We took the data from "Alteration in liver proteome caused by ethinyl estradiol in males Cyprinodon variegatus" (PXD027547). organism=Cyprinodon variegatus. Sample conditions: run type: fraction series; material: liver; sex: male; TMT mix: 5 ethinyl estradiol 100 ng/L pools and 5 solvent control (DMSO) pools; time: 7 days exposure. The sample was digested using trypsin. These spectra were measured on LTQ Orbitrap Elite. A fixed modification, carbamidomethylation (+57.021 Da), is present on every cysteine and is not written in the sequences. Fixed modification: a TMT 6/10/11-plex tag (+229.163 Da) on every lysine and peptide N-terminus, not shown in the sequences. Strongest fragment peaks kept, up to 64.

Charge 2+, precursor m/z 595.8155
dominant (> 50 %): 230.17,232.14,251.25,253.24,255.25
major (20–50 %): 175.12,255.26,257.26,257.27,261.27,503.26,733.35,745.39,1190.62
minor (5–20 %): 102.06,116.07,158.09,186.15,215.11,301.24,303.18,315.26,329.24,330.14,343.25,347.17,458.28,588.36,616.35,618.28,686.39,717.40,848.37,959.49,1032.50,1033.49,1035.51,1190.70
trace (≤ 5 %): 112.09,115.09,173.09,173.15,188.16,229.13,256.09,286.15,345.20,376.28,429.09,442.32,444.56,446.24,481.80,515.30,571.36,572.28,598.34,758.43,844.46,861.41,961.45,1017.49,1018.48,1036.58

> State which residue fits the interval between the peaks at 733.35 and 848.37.
Gap of 115.02 observed, consistent with residue mass 115.03 for aspartate (D).

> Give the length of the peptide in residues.
9 amino acid residues.

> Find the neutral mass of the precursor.
A neutral mass of 1189.616 Da follows from (m/z − 1.00728) × 2.

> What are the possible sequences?
1. LDGTEVN[Deamidated]GR: almost certain

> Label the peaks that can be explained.
y1 (175.12), y2 (232.14), y3 (347.17), y4 (446.24), y7 (733.35), y8 (848.37), b1 (343.25), b2 (458.28), b3 (515.30), b4 (616.35), b5 (745.39), b6 (844.46), b7 (959.49), y1-NH3 (158.09), y2-NH3 (215.11), y3-NH3 (330.14), b4-H2O (598.34), a1 (315.26), a4 (588.36), a5 (717.40), precursor (1190.62), imm E (102.06), imm R-NH3 (112.09), tag ion (230.17)

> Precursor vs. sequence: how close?
Since the calculated m/z is 595.8144, the error works out to +1.9 ppm.

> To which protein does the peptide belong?
Serine and arginine rich splicing factor 4 (A0A3Q2DQ99), residues 69 to 77.